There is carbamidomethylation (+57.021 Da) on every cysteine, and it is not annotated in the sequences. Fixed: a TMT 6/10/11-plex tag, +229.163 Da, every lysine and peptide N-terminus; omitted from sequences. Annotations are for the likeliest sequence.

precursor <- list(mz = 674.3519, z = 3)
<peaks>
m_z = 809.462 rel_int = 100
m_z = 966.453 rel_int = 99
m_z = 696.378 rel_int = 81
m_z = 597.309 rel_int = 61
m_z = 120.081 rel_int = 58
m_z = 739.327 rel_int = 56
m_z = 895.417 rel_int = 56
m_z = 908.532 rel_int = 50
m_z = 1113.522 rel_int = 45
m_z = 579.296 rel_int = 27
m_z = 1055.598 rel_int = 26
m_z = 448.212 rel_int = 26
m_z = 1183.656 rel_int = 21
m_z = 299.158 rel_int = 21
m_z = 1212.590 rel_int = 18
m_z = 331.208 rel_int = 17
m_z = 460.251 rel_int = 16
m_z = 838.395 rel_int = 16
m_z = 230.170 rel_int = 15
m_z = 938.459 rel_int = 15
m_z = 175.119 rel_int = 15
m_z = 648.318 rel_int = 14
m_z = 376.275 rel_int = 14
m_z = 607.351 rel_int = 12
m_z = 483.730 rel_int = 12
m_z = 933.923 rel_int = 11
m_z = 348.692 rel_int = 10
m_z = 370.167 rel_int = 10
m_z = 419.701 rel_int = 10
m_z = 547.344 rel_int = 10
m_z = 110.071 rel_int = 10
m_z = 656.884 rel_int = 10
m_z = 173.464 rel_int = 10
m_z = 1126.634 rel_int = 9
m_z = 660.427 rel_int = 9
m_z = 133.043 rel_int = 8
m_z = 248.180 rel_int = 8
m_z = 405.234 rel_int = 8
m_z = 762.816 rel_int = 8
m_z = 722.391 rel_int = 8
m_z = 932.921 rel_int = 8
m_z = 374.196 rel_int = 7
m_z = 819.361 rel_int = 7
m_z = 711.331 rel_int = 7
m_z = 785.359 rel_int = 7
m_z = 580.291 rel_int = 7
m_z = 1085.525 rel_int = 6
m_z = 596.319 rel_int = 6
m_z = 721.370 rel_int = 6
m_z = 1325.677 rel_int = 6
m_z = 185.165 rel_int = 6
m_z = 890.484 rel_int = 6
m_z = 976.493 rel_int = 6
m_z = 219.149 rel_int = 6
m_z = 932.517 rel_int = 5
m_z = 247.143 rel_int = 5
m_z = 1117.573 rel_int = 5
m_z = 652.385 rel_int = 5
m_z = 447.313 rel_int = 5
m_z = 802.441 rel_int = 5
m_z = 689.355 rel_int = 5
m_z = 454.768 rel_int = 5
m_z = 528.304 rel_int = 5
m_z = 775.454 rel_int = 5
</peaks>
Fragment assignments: 175.12 is y1 | 331.21 is y3 | 460.25 is y4 | 597.31 is y5 | 299.16 is y5++ | 696.38 is y6 | 348.69 is y6++ | 809.46 is y7 | 405.23 is y7++ | 908.53 is y8 | 454.77 is y8++ | 1055.60 is y9 | 528.30 is y9++ | 1126.63 is y10 | 1183.66 is y11 | 579.30 is b3 | 739.33 is b4 | 838.40 is b5 | 895.42 is b6 | 966.45 is b7 | 1113.52 is b8 | 1212.59 is b9 | 1325.68 is b10 | 711.33 is a4 | 938.46 is a7 | 1085.53 is a8 | 219.15 is int FV-CO | 247.14 is int FV | 110.07 is imm. H | 120.08 is imm. F | 133.04 is imm. C(cam) | 230.17 is cleaved tag
Match: YGECVGAFVIVHEGVR
Confidence: secure, 99%
Other candidates: -
Mods: only the fixed ones; Molecular formula: C88[13C]4H142N23[15N]O25S; Monoisotopic mass: 2020.0403 Da; Intensity explained: 77%; Bonds covered: 12 of 15; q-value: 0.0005; Source protein: Long-chain fatty-acid-CoA ligase-like protein (CTHT_0014850, G0S1U5); Position in protein: 596-611; Organism: Chaetomium thermophilum; Observed mass: 2020.034 Da

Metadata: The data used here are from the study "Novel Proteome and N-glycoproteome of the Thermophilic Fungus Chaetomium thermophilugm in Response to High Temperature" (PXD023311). In terms of species, the sample is from Thermochaetoides thermophila. Enzyme: trypsin. Spectra were acquired by HCD fragmentation; the instrument was Q Exactive Plus.